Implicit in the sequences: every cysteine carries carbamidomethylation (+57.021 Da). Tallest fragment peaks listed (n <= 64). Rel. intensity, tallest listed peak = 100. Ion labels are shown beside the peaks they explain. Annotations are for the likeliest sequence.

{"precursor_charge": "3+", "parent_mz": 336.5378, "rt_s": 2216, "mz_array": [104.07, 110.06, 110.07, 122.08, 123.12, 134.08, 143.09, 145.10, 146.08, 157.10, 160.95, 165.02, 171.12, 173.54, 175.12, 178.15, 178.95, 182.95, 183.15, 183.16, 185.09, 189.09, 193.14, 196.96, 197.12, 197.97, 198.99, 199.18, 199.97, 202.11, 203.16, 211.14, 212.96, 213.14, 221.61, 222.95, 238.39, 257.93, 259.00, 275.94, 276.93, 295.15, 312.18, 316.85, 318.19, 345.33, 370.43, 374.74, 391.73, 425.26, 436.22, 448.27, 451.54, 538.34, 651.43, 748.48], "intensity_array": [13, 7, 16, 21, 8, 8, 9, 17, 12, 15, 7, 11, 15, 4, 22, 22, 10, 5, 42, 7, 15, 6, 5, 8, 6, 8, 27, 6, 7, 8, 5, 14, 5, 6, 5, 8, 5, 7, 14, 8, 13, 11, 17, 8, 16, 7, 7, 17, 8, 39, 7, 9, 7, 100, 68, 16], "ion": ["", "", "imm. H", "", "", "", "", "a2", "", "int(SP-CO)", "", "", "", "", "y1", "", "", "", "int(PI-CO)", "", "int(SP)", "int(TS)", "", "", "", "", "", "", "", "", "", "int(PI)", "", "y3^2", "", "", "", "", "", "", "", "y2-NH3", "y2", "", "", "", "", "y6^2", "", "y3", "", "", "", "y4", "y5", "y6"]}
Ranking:
1. ATSPIIIHR: 99%
Modified residues: none
Molecular formula: C45H78N14O12
Monoisotopic mass: 1006.5924 Da
Precursor mass error: -0.8 ppm
Intensity explained: 53%
Taxon: Homo sapiens
Measured neutral mass: 1006.592 Da

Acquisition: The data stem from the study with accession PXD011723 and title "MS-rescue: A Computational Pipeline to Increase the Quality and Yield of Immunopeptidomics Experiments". The sample comes from Homo sapiens. The peptides were not produced by a protease digestion step. The experiment used Orbitrap Fusion Lumos as its mass spectrometer.